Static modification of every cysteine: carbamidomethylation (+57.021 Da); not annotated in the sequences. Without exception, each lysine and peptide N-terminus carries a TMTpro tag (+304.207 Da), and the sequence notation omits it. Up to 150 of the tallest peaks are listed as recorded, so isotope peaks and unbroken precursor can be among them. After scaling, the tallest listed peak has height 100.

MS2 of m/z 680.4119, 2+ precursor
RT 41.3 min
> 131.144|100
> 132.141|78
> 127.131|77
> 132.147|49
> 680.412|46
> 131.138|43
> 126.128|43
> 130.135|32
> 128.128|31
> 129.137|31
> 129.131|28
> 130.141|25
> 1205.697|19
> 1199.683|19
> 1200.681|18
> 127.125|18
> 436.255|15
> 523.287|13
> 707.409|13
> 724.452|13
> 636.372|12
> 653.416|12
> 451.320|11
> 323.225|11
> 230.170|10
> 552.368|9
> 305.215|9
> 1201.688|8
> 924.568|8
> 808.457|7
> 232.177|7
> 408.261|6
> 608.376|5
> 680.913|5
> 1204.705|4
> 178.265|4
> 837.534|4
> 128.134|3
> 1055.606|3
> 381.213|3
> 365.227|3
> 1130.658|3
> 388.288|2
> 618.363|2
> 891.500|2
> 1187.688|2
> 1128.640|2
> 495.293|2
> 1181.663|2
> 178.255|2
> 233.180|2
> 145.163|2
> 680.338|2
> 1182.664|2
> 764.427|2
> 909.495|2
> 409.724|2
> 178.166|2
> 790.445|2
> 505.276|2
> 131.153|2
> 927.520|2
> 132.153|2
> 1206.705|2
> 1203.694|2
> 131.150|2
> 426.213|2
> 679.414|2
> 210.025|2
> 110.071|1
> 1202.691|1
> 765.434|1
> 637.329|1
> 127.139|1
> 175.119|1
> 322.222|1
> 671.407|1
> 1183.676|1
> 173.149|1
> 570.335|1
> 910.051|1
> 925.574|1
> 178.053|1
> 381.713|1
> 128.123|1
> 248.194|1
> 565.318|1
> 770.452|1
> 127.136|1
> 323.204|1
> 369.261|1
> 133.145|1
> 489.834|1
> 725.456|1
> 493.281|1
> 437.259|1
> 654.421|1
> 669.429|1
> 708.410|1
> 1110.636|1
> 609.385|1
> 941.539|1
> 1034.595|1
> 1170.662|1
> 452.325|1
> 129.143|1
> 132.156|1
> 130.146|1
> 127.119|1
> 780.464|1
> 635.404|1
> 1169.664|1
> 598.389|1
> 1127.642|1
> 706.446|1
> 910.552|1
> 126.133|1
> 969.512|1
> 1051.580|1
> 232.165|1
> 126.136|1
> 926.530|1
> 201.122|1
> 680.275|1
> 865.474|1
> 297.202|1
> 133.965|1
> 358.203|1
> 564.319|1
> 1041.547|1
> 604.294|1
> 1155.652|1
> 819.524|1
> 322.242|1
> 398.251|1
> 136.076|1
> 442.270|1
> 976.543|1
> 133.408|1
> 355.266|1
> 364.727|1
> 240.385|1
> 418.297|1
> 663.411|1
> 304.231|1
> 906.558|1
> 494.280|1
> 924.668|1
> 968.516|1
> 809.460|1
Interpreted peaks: y1 +K = 451.320, y2 +T = 552.368, y3 +T = 653.416, y4 +A = 724.452, y5 +I = 837.534, y6 +S = 924.568, b1 +M = 436.255, b2 +S = 523.287, b3 +I = 636.372, b4 +A = 707.409, b5 +T = 808.457, b6 +T = 909.495, y3-H2O = 635.404, y4-H2O = 706.446, y5-H2O = 819.524, y6-H2O = 906.558, b2-H2O = 505.276, b3-H2O = 618.363, b5-H2O = 790.445, b6-H2O = 891.500, a1 = 408.261, a2 = 495.293, a3 = 608.376, a4 = 679.414, a5 = 780.464, precursor-H2O^2 = 671.407, precursor^2 = 680.412, internal SI = 201.122, whole tag = 305.215, tag reporter = 126.128, tag reporter = 126.133, tag reporter = 126.136, tag reporter = 127.119, tag reporter = 127.125, tag reporter = 127.131, tag reporter = 127.136, tag reporter = 127.139, tag reporter = 128.123, tag reporter = 128.128, tag reporter = 128.134, tag reporter = 129.131, tag reporter = 129.137, tag reporter = 129.143, tag reporter = 130.135, tag reporter = 130.141, tag reporter = 130.146, tag reporter = 131.138, tag reporter = 131.144, tag reporter = 131.150, tag reporter = 132.141, tag reporter = 132.147, tag reporter = 132.153, tag reporter = 133.145, b1 M+1 = 437.259, y1 M+1 = 452.325, y3 M+1 = 654.421, precursor^2 M+1 = 680.913, b4 M+1 = 708.410, y4 M+1 = 725.456, b5 M+1 = 809.460, y6 M+1 = 925.574
Best candidate: MSIATTK (confidence 99%)
Theoretical neutral mass: 1358.8089 Da
Mass error: +0.3 ppm
Explained intensity: 80%
Bonds covered: 6 of 6

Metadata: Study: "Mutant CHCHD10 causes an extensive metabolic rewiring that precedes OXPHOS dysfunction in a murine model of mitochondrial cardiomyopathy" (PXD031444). Species sampled: Mus musculus. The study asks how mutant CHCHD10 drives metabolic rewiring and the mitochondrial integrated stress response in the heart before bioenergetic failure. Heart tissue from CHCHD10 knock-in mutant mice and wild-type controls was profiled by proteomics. Recorded for this sample: material: heart. Proteolysis was carried out with trypsin. Fragmentation by HCD; spectra measured on Orbitrap Fusion Lumos.